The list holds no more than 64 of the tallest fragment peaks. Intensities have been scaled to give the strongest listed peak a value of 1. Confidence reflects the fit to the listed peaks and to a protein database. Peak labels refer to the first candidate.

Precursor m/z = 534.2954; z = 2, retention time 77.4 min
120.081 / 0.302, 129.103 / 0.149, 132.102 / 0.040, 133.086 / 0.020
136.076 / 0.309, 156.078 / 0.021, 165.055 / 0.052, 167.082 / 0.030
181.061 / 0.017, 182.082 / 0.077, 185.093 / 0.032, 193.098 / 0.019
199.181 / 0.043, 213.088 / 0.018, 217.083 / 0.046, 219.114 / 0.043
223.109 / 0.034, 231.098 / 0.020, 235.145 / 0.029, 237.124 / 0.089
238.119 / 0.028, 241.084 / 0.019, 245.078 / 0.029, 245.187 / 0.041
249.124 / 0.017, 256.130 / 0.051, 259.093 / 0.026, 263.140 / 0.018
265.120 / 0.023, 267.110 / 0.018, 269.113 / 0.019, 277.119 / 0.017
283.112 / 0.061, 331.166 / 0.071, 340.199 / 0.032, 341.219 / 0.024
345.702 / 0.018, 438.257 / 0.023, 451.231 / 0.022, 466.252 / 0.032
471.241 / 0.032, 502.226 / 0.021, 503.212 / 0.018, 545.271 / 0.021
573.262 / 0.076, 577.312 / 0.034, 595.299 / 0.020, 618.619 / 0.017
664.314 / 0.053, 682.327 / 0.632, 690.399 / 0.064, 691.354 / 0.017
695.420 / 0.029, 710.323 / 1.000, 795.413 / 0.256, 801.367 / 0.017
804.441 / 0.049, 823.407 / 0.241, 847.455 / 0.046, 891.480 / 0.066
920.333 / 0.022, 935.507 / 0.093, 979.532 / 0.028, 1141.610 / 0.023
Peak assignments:
132.102 y1
217.083 a2
245.078 b2
245.187 y2
466.252 int TRAH
502.226 b4
545.271 a5
573.262 b5
682.327 a6
710.323 b6
795.413 a7
823.407 b7
Top hit: DETRAHLLL
ID confidence: 0.99
Theoretical neutral mass: 1066.5771 Da | Precursor mass error: -0.8 ppm | Measured neutral mass: 1066.576 Da | Order not fixed by the main ion series: D1-E2, T3-R4

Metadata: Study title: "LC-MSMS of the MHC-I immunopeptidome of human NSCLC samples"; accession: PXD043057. Source species: Homo sapiens. Sample conditions: material: lung tumor tissue; clinical group: non-small cell lung carcinoma; extract: MHC class I immunoprecipitation (W6/32), eluted peptides. No protease was used to prepare these peptides. Run on orbitrap.